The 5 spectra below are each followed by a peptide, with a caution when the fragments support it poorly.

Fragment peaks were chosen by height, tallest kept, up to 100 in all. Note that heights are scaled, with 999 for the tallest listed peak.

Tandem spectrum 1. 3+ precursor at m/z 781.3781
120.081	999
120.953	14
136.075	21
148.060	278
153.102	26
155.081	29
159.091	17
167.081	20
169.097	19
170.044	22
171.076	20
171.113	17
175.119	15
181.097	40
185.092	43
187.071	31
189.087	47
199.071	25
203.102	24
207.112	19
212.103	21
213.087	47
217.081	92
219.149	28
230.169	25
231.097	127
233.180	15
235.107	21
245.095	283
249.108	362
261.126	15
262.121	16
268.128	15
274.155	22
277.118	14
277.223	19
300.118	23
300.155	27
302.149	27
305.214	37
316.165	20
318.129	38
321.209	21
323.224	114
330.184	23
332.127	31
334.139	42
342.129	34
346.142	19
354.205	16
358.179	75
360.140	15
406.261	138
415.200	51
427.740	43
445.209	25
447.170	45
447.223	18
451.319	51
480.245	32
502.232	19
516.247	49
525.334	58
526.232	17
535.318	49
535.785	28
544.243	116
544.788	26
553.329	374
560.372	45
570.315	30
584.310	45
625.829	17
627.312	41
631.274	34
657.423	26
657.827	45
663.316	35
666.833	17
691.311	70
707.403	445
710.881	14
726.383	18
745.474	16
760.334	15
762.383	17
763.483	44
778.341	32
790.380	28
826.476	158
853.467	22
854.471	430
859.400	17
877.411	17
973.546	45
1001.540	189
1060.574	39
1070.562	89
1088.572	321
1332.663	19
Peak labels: 148.060 y1; 249.108 y2; 406.261 b1; 553.329 b2; 707.403 b4; 854.471 b5; 1001.540 b6; 1088.572 b7; 1332.663 b9; 231.097 y2-H2O; 360.140 y3-H2O; 447.170 y4-H2O; 535.318 b2-H2O; 1070.562 b7-H2O; 525.334 a2; 826.476 a5; 973.546 a6; 1060.574 a7; 155.081 internal PG; 167.081 internal SP-H2O; 171.113 internal LG; 185.092 internal SP; 187.071 internal GE; 189.087 internal SE-CO; 199.071 internal SE-H2O; 207.112 internal FS-CO; 217.081 internal SE; 235.107 internal FS; 245.095 internal PM[Oxidation]; 261.126 internal M[Oxidation]L; 277.118 internal EF; 300.118 internal SET-H2O; 300.155 internal LGE; 302.149 internal FPG; 318.129 internal SET; 332.127 internal SPM[Oxidation]; 334.139 internal GEF; 358.179 internal PM[Oxidation]L; 415.200 internal PM[Oxidation]LG; 445.209 internal SPM[Oxidation]L; 447.223 internal LGEF; 544.243 internal PM[Oxidation]LGE; 691.311 internal PM[Oxidation]LGEF; 120.081 imm(F); 305.214 tag ion
Proposed peptides:
1. [TMTpro]-TFPGFFSPM[Oxidation]LGEFVSETE, probability 75%
2. [TMTpro]-TFPGFFSP[Oxidation]MLGEFVSETE, probability 20%

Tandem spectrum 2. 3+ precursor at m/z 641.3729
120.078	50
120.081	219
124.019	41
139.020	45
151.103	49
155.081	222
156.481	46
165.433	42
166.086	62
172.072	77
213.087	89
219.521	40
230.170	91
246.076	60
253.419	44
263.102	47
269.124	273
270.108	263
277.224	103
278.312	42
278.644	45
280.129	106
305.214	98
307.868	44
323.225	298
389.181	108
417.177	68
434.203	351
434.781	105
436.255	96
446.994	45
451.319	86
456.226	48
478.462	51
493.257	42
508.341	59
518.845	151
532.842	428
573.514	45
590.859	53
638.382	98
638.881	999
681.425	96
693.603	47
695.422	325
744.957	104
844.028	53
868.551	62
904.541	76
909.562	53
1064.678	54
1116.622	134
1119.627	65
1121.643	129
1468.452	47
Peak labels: 166.086 y1; 280.129 y2; 434.203 y4; 436.255 b1; 868.551 b2; 434.781 b2^2+; 1064.678 b4; 532.842 b4^2+; 638.881 b6^2+; 695.422 b7^2+; 744.957 b8^2+; 263.102 y2-NH3; 417.177 y4-NH3; 155.081 internal PG; 172.072 internal GN; 213.087 internal PD; 269.124 internal PGN; 120.081 imm(F); 305.214 tag ion
Proposed peptides:
1. [TMTpro]-MK[TMTpro]PVPDLVPGNF, probability 99%
Elemental formula: C77[13C]14H146N16[15N]4O22S; Peptide ends: one end was not made by the enzyme; Stretches of unproven order: P3-V4, P5-D6, P9-G10

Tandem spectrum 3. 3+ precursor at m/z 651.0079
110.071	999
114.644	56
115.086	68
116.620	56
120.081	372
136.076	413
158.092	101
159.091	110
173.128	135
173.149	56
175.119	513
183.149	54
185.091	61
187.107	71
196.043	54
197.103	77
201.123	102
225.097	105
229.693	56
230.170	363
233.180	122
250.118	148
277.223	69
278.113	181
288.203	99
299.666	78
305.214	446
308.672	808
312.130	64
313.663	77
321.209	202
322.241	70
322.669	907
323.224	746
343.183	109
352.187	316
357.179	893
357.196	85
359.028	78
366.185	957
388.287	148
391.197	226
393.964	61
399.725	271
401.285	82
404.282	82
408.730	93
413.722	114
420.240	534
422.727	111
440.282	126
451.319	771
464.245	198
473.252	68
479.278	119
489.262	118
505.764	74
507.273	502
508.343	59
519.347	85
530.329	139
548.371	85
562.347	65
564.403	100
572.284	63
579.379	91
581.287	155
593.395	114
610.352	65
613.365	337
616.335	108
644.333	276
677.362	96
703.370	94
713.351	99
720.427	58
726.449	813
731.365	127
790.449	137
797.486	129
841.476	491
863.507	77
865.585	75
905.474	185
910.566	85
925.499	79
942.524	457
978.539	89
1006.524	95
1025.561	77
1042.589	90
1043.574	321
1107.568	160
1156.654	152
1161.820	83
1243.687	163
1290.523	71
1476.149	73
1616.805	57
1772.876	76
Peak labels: 175.119 y1; 288.203 y2; 401.285 y3; 530.329 y4; 677.362 y5; 790.449 y6; 905.474 y7; 1006.524 y8; 1107.568 y9; 420.240 b1; 507.273 b2; 644.333 b3; 322.669 b3^2+; 731.365 b4; 366.185 b4^2+; 422.727 b5^2+; 473.252 b6^2+; 581.287 b8^2+; 158.092 y1-NH3; 613.365 y5-CH4SO; 726.449 y6-CH4SO; 841.476 y7-CH4SO; 942.524 y8-CH4SO; 1043.574 y9-CH4SO; 1156.654 y10-CH4SO; 1243.687 y11-CH4SO; 489.262 b2-H2O; 313.663 b3-H2O^2+; 713.351 b4-H2O; 357.179 b4-H2O^2+; 413.722 b5-H2O^2+; 464.245 b6-H2O^2+; 572.284 b8-H2O^2+; 479.278 a2; 616.335 a3; 703.370 a4; 312.130 internal SHS; 110.071 imm(H); 305.214 tag ion
Proposed peptides:
1. [TMTpro]-DSHSLTTN[Deamidated]IM[Oxidation]EILR, probability 99%
Elemental formula: C76[13C]7H140N20[15N]2O29S; Stretches of unproven order: none

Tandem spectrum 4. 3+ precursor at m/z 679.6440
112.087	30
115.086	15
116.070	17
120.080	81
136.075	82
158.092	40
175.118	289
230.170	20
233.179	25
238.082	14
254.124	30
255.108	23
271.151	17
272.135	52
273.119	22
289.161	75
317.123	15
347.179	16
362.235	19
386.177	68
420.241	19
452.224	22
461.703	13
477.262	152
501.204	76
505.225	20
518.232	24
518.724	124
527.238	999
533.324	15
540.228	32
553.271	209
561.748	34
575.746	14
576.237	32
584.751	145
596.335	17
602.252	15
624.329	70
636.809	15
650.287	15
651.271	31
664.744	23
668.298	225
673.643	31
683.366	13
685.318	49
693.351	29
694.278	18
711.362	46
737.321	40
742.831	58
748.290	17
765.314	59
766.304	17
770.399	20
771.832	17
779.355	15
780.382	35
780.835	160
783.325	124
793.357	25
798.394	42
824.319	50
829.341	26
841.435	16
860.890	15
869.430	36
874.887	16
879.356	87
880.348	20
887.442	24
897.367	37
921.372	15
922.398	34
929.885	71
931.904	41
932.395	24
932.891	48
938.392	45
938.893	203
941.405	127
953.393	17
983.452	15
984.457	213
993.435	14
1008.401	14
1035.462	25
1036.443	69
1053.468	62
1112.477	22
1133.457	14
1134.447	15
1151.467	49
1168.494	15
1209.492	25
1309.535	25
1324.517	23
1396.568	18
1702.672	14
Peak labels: 175.118 y1; 289.161 y2; 452.224 y3; 553.271 y4; 668.298 y5; 783.325 y6; 1053.468 y8; 527.238 y8^2+; 1168.494 y9; 584.751 y9^2+; 780.835 y13^2+; 362.235 b1; 477.262 b2; 624.329 b3; 711.362 b4; 798.394 b5; 869.430 b6; 984.457 b7; 685.318 b10^2+; 742.831 b11^2+; 793.357 b12^2+; 874.887 b13^2+; 931.904 b14^2+; 158.092 y1-NH3; 271.151 y2-H2O; 272.135 y2-NH3; 650.287 y5-H2O; 651.271 y5-NH3; 765.314 y6-H2O; 766.304 y6-NH3; 922.398 y7-NH3; 461.703 y7-NH3^2+; 1035.462 y8-H2O; 1036.443 y8-NH3; 518.232 y8-H2O^2+; 518.724 y8-NH3^2+; 1151.467 y9-NH3; 575.746 y9-H2O^2+; 576.237 y9-NH3^2+; 1309.535 y11-NH3; 1396.568 y12-NH3; 771.832 y13-H2O^2+; 829.341 y14-H2O^2+; 693.351 b4-H2O; 780.382 b5-H2O; 596.335 a3; 683.366 a4; 770.399 a5; 841.435 a6; 673.643 precursor-H2O^3+; 386.177 internal N[Deamidated]NR; 501.204 internal N[Deamidated]NRD; 112.087 imm(R-NH3); 120.080 imm(F); 136.075 imm(Y)
Proposed peptides:
1. [TMTpro]-GDFSSAN[Deamidated]NRDN[Deamidated]TYNR, probability 99%
Elemental formula: C77[13C]7H126N24[15N]2O33; Stretches of unproven order: N8-R9

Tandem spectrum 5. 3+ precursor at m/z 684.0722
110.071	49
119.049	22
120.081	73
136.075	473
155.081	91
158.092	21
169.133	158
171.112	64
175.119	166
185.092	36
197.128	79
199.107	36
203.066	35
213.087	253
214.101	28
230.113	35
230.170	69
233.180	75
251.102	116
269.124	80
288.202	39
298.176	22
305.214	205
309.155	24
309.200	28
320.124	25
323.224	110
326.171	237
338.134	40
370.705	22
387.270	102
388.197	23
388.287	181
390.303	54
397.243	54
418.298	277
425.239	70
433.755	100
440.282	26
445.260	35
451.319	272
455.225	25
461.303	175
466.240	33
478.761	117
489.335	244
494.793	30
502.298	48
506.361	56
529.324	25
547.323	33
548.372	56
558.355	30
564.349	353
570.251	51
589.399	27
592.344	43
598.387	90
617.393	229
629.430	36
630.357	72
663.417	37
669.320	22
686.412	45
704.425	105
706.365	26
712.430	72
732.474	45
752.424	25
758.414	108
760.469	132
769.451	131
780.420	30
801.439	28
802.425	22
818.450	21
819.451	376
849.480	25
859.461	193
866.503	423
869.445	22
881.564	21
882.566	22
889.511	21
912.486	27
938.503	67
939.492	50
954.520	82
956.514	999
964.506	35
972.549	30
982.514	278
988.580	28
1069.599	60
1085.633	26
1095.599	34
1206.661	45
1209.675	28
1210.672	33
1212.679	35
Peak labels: 451.319 y1; 598.387 y2; 712.430 y3; 769.451 y4; 866.503 y5; 433.755 y5^2+; 564.349 b2; 760.469 b4; 972.549 b6; 1085.633 b7; 752.424 y4-NH3; 849.480 y5-NH3; 425.239 y5-NH3^2+; 547.323 b2-NH3; 732.474 a4; 269.124 internal PGN; 326.171 internal PDL; 629.430 internal K[TMTpro]PV; 120.081 imm(F); 305.214 tag ion
Proposed peptides:
1. MK[TMTpro]PVPDLVPGNFK[TMTpro], probability 99%
Elemental formula: C83[13C]14H158N18[15N]4O23S; Stretches of unproven order: M1-K2, P3-V4, P5-D6

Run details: Species sampled: Homo sapiens. Digestion protease: trypsin. Instrument and fragmentation method: Orbitrap Exploris 480, HCD.